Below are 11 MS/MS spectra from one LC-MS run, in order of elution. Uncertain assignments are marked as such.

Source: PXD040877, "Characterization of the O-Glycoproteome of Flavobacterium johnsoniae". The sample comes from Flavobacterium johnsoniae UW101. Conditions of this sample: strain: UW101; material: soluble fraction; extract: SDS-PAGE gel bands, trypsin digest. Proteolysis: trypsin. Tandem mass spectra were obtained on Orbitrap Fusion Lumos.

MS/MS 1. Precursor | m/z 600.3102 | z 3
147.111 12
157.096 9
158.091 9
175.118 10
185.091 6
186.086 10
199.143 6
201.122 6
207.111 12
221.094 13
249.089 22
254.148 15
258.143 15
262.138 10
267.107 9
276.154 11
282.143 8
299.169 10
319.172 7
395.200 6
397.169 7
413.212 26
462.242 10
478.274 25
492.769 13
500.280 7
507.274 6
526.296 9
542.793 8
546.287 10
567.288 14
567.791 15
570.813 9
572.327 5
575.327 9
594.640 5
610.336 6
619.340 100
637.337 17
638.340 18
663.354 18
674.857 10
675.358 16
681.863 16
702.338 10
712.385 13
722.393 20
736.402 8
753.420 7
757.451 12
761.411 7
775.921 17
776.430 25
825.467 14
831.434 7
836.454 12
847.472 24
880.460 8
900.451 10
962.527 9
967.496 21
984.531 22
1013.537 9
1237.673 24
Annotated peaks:
y1 +K: 147.111
y2 +E: 276.154
y3 +H: 413.212
y3++: 207.111
y4 +I: 526.296
y5 +H: 663.354
y6 +I: 776.430
y7 +A: 847.472
y8 +H: 984.531
y8++: 492.769
y10++ +GV: 570.813
y11 +P: 1237.673
y11++: 619.340
y14++ +GLE(me): 775.921
b2 +M(ox)T: 249.089
y2-H2O: 258.143
y3-H2O: 395.200
y8-NH3: 967.496
y11-H2O++: 610.336
y12-H2O++: 681.863
b2-CH4SO: 185.091
a2: 221.094
precursor-NH3+++: 594.640
internal-GV: 157.096
internal-PGV: 254.148
internal-HE: 267.107
internal-PGVHA: 462.242
internal-PGVHAI: 575.327
Candidate: M(ox)TGLE(me)PGVHAIHIHEK [probable, 85%]

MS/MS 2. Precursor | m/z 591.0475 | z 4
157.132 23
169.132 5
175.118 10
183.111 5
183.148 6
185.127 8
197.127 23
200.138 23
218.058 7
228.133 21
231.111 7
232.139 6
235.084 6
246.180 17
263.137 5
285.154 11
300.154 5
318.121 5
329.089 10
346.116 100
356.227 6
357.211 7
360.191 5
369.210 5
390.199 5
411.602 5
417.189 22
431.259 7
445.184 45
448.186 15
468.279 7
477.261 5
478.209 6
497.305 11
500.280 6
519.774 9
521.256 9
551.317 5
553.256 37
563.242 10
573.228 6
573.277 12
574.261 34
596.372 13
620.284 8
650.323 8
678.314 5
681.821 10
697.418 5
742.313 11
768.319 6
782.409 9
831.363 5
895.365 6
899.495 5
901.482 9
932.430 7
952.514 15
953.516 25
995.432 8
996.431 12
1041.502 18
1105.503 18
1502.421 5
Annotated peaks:
y1 +R: 175.118
y2 +G: 232.139
y6: 742.313
y7 +H(ox): 895.365
y7++: 448.186
y9 +PI: 1105.503
y9++: 553.256
y12++ +SGI: 681.821
b5: 497.305
b6 +V: 596.372
b7 +T: 697.418
y6-CH4SO: 678.314
y7-CH4SO: 831.363
y9-CH4SO: 1041.502
y9-CH4SO++: 521.256
Candidate: KPGTLVTSNTSGIPIH(ox)FM(ox)SEGR [possible, 40%]

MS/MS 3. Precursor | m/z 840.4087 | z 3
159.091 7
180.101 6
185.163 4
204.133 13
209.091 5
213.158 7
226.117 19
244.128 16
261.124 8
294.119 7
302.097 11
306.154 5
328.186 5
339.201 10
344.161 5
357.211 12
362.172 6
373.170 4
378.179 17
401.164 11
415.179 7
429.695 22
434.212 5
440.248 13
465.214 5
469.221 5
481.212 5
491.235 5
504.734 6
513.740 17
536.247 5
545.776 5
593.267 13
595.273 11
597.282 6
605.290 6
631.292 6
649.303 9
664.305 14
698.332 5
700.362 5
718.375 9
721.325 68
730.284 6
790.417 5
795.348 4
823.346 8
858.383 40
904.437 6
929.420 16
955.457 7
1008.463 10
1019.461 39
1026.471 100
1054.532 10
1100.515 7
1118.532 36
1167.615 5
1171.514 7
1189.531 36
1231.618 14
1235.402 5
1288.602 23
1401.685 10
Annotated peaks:
y2 +GK: 204.133
y3 +C(pam): 378.179
y5 +SA: 536.247
y6 +G: 593.267
y7 +A: 664.305
y8 +G: 721.325
y9 +H: 858.383
y9++: 429.695
y10 +A: 929.420
y10++: 465.214
y11 +P: 1026.471
y11++: 513.740
y12 +Y: 1189.531
y12++: 595.273
y13 +V: 1288.602
y14 +I: 1401.685
b2 +DK: 244.128
b3 +I: 357.211
b5 +M(ox)T: 605.290
b6 +L: 718.375
b8 +AD: 904.437
b9 +D: 1019.461
b10 +V: 1118.532
b11 +I: 1231.618
y11-H2O: 1008.463
y11-H2O++: 504.734
y12-H2O: 1171.514
b2-H2O: 226.117
b3-H2O: 339.201
b4-CH4SO: 440.248
b6-H2O: 700.362
b10-CH4SO: 1054.532
b10-H2O: 1100.515
b11-CH4SO: 1167.615
b18-NH3++: 955.457
internal-VI-CO: 185.163
internal-VI: 213.158
internal-IM(ox): 261.124
internal-ADD: 302.097
internal-PAH: 306.154
internal-DVI: 328.186
internal-IM(ox)T-H2O: 344.161
internal-IM(ox)T: 362.172
internal-ADDV: 401.164
internal-LADD: 415.179
internal-PAHGA: 434.212
internal-PAHGAG: 491.235
Candidate: DKIM(ox)TLADDVIVYPAHGAGSAC(pam)GK [likely, 75%]

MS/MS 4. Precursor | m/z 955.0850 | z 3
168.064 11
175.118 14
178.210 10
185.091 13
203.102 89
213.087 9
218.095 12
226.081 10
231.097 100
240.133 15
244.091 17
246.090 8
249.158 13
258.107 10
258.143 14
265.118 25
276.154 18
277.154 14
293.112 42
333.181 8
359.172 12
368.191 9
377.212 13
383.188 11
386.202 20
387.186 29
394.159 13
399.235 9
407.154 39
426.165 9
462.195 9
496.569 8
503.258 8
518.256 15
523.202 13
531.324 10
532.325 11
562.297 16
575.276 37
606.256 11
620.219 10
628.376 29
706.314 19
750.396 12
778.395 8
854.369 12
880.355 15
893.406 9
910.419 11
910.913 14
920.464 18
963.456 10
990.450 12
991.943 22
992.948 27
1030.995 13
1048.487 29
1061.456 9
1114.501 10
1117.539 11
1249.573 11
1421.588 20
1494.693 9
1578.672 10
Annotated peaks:
y2 +EK: 276.154
y4 +NQ: 518.256
y5 +G: 575.276
y6 +M: 706.314
y7 +C(pam): 880.355
y12: 1421.588
y15++ +LER: 910.419
y16++ +Y: 991.943
y17++ +L: 1048.487
b2 +TE: 231.097
b3 +Y: 394.159
b4 +E: 523.202
y2-H2O: 258.143
y3-H2O: 386.202
y3-NH3: 387.186
b2-H2O: 213.087
b5-NH3: 620.219
a2: 203.102
internal-NM-CO: 218.095
internal-EN-H2O: 226.081
internal-EN: 244.091
internal-NM: 246.090
internal-LY-CO: 249.158
internal-QE: 258.107
internal-EY-CO: 265.118
internal-LY: 277.154
internal-EY: 293.112
internal-NML: 359.172
internal-LER: 399.235
internal-YEN: 407.154
internal-YLER: 562.297
y15++ 13C: 910.913
Candidate: TEYENMLYLERPGC(cam)NLC(pam)MGNQEK [probable, 90%]

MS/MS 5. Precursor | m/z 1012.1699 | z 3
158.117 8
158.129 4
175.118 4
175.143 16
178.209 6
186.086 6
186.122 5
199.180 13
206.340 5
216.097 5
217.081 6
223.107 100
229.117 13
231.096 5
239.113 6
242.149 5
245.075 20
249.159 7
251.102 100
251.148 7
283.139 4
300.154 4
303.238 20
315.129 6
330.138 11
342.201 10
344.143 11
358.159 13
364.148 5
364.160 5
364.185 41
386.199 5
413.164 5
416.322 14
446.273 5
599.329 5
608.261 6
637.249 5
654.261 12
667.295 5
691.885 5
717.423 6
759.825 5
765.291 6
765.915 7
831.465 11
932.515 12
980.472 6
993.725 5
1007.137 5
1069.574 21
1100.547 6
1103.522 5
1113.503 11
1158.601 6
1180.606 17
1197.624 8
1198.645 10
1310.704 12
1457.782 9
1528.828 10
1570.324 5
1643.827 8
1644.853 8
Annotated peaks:
y1 +K(me2): 175.143
y2 +K: 303.238
y3 +I: 416.322
y5 +WD: 717.423
y6 +N: 831.465
y7 +T: 932.515
y8 +H: 1069.574
y9 +Q: 1197.624
y10 +I: 1310.704
y11 +F: 1457.782
y12 +A: 1528.828
b2 +SY: 251.102
b3 +L: 364.185
y1-NH3: 158.117
y9-NH3: 1180.606
a2: 223.107
internal-NA: 186.086
internal-TN: 216.097
internal-DE-CO: 217.081
internal-ID: 229.117
internal-HT: 239.113
internal-IQ: 242.149
internal-DE: 245.075
internal-GLE: 300.154
internal-SNAG: 330.138
internal-LID: 342.201
internal-DEV: 344.143
internal-IDE: 358.159
Candidate: SYLIDEVSNAGLEDAFIQHTNWDIKK(me2) [probable, 85%]

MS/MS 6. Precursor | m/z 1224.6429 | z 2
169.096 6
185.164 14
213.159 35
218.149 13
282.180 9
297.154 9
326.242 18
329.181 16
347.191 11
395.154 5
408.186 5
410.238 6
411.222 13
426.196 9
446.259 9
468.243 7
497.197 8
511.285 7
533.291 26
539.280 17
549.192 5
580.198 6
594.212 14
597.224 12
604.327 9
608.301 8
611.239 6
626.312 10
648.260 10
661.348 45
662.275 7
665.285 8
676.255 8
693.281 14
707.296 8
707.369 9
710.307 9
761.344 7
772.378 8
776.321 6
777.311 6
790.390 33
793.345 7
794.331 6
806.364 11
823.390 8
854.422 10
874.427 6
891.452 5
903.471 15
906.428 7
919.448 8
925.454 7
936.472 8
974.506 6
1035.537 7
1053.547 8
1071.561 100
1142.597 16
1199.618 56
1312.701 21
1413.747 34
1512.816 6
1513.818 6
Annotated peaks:
y2 +AK: 218.149
y3 +E: 347.191
y4 +V: 446.259
y5 +S: 533.291
y6 +A: 604.327
y7 +G: 661.348
y8 +E: 790.390
y9 +I: 903.471
y10 +A: 974.506
y11 +P: 1071.561
y12 +A: 1142.597
y13 +G: 1199.618
y14 +L: 1312.701
y15 +T: 1413.747
y16 +V: 1512.816
b2 +VL: 213.159
b3 +L: 326.242
b9: 936.472
b10 +V: 1035.537
y3-H2O: 329.181
y8-H2O: 772.378
y11-H2O: 1053.547
b9-NH3: 919.448
a2: 185.164
internal-AP: 169.096
internal-PAI: 282.180
internal-GAPA: 297.154
internal-PAIE: 411.222
internal-PAIEG: 468.243
internal-PAIEGA: 539.280
y16 13C: 1513.818
Candidate: VLLLD(-h2o)DNGNVTLGAPAIEGASVEAK [possible, 45%]; or VLLLDD(-h2o)NGNVTLGAPAIEGASVEAK [possible, 45%]

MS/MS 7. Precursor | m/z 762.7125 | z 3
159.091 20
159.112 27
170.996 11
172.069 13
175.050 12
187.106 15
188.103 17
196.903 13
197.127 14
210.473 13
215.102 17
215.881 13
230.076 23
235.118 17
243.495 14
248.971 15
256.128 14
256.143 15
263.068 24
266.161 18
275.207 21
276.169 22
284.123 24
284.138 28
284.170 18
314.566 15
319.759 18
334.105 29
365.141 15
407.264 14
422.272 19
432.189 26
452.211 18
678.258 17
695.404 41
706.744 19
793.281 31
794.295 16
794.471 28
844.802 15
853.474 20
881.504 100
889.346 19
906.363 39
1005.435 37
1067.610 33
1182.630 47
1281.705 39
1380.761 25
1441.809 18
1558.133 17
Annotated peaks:
y2 +KK: 275.207
y3 +F: 422.272
y6 +ATT: 695.404
y7 +V: 794.471
y8 +S: 881.504
y10 +SV: 1067.610
y11 +D: 1182.630
y12 +V: 1281.705
y13 +V: 1380.761
b2 +M(ox)N(deam): 263.068
b6: 678.258
b7 +D: 793.281
b8 +I: 906.363
b9 +V: 1005.435
b8-NH3: 889.346
internal-SV-CO: 159.112
internal-SV: 187.106
internal-VD: 215.102
internal-N(deam)N: 230.076
internal-FK: 276.169
Candidate: M(ox)N(deam)NVAMDIVVDSVSVATTFKK [probable, 95%]

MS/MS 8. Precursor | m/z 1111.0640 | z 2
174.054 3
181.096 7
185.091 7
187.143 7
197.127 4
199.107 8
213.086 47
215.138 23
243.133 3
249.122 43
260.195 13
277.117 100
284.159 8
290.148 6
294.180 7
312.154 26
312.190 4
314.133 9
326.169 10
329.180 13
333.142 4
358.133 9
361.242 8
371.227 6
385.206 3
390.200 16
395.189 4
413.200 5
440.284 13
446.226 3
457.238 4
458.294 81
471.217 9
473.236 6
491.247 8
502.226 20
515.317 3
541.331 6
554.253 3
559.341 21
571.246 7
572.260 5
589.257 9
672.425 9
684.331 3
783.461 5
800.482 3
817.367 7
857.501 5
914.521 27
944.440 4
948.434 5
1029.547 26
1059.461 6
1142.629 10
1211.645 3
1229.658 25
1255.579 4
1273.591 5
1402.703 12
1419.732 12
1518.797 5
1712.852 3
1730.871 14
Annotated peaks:
y2 +LK: 260.195
y3 +T: 361.242
y4 +P: 458.294
y5 +T: 559.341
y6 +L: 672.425
y7 +Q: 800.482
y8 +G: 857.501
y9 +G: 914.521
y10 +D: 1029.547
y11 +I: 1142.629
y12 +S: 1229.658
y13 +W(kyn): 1419.732
y14 +V: 1518.797
y16 +PD: 1730.871
b2 +FE: 277.117
b3 +L: 390.200
b4 +T: 491.247
y4-H2O: 440.284
y5-H2O: 541.331
y7-NH3: 783.461
y12-H2O: 1211.645
y13-NH3: 1402.703
b4-H2O: 473.236
a2: 249.122
internal-TP-H2O: 181.096
internal-PD-CO: 185.091
internal-LT-CO: 187.143
internal-LT-H2O: 197.127
internal-TP: 199.107
internal-PD: 213.086
internal-LT: 215.138
internal-EL: 243.133
internal-VW(kyn): 290.148
internal-LTP-H2O: 294.180
internal-PDV: 312.154
internal-LTP: 312.190
internal-TPD: 314.133
internal-DGGQ: 358.133
internal-TPDV: 413.200
internal-PDVW(kyn): 502.226
internal-PDVW(kyn)S: 589.257
Candidate: FELTPDVW(kyn)SIDGGQLTPTLK [probable, 90%]

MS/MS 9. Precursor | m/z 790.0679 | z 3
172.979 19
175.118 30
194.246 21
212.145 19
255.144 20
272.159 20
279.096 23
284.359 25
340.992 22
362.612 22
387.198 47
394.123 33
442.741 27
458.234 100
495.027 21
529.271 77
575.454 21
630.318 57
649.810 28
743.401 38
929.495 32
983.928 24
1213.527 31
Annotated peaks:
y3 +SH(ox)K: 387.198
y4 +A: 458.234
y5 +A: 529.271
y6 +T: 630.318
y7 +L: 743.401
y9 +SV: 929.495
b2 +YD: 279.096
b3 +D: 394.123
b10: 1213.527
Candidate: YDDAQTIYKDLLSVLTAASH(ox)K [unlikely, 25%]

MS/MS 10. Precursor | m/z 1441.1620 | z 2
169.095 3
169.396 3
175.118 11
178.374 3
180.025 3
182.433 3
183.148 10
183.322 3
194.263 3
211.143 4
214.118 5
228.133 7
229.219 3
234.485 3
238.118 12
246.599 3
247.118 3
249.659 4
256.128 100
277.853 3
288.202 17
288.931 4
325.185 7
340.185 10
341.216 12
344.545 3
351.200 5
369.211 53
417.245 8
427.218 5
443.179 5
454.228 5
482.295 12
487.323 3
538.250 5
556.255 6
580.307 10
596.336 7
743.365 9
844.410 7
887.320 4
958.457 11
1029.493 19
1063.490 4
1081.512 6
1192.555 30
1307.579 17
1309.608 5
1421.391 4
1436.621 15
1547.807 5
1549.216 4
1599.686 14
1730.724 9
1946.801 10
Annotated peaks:
y1 +R: 175.118
y2 +L: 288.202
y3 +E: 417.245
y4 +Y: 580.307
y5 +Y: 743.365
y6 +T: 844.410
y7 +N: 958.457
y8 +A: 1029.493
y9 +Y: 1192.555
y10 +D: 1307.579
y11 +E: 1436.621
y12 +Y: 1599.686
y13 +M: 1730.724
y15 +SE: 1946.801
b2 +(ac)-VN: 256.128
b3 +I: 369.211
b4 +I: 482.295
b5 +N: 596.336
b2-H2O: 238.118
b3-H2O: 351.200
a2: 228.133
a3: 341.216
internal-PI-CO: 183.148
internal-PI: 211.143
internal-INP: 325.185
internal-PIE: 340.185
internal-PIES: 427.218
internal-NPIE: 454.228
internal-PIESE: 556.255
Candidate: (ac)-VNIINPIESEMYEDYANTYYELR [probable, 85%]

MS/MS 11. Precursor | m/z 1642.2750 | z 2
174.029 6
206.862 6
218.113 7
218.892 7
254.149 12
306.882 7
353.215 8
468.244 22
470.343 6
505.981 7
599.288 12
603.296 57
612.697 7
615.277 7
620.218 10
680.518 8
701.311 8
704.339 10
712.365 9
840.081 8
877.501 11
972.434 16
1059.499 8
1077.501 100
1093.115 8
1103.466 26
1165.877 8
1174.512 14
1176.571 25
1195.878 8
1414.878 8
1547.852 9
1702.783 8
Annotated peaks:
y5: 603.296
y6 +T: 704.339
y9 +PEF: 1077.501
y10 +V: 1176.571
b2 +(+26)-NL: 254.149
b3 +V: 353.215
b4 +D: 468.244
b5 +M(ox): 615.277
b8 +LDE: 972.434
b9 +M: 1103.466
b10 +A: 1174.512
y9-H2O: 1059.499
internal-PEFTPE: 701.311
Candidate: (+26)-NLVDM(ox)LDEMAITGVDTYAIVPEFTPEETK [unlikely, 35%]